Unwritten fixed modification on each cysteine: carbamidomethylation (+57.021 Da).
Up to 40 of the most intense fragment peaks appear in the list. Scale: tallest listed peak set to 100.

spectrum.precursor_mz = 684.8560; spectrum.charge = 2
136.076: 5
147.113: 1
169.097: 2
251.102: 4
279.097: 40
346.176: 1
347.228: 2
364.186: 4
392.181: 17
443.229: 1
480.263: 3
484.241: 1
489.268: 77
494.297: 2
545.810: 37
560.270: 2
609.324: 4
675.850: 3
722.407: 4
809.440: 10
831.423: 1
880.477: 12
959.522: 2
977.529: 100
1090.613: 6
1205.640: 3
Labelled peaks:
y1	147.113
y3	347.228
y4	494.297
y5	609.324
y6	722.407
y7	809.440
y8	880.477
y9	977.529
y9 2+	489.268
y10	1090.613
y10 2+	545.810
y11	1205.640
b2	279.097
b3	392.181
b5	560.270
y9-H2O	959.522
y9-H2O 2+	480.263
a2	251.102
a3	364.186
p-H2O 2+	675.850
internal PA	169.097
internal PASID	484.241
immonium Y	136.076
First choice: YDLPASIDFTVK (99%)
Modified residues: none | Mass error: +0.1 ppm | Matched intensity: 99% | Bond coverage: 10 of 11 | Measured neutral mass: 1367.697 Da

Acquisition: Sample conditions: run type: standard. Ions fragmented via HCD. The peptides are synthetic standards.